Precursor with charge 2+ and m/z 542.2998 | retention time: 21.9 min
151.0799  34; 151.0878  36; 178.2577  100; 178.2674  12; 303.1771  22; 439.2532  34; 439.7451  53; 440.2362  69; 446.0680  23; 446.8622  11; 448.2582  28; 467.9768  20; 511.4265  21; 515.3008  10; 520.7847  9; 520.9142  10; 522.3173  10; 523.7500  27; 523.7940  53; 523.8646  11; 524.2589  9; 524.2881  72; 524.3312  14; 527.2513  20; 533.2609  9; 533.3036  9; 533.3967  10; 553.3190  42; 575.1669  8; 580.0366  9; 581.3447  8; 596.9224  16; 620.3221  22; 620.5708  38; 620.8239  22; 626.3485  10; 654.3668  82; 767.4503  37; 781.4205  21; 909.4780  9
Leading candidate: STQLTIHQR (99%)
Mods: none
Calculated mass: 1082.5833 Da
Precursor mass error: +1.7 ppm
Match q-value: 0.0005
Organism: Homo sapiens
Neutral mass: 1082.585 Da
Residues whose order the peaks leave open: S1-T2
Explained peaks:
y5+ 654.3668
y3+ 440.2362
y7-NH3++ 439.7451
y4+ 553.3190
y6+ 767.4503
y7-H2O++ 439.2532
y7++ 448.2582
y2+ 303.1771
b7+ 781.4205
b6-H2O+ 626.3485
b8+ 909.4780

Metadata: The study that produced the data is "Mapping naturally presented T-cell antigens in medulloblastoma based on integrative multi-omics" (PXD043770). Biological source: Homo sapiens. Experimental condition: material: brain tumor tissue; clinical group: medulloblastoma; extract: HLA class I immunoprecipitation (W6/32). No digest: the peptides were measured without adding a protease. These are CID spectra acquired on Orbitrap Fusion Lumos.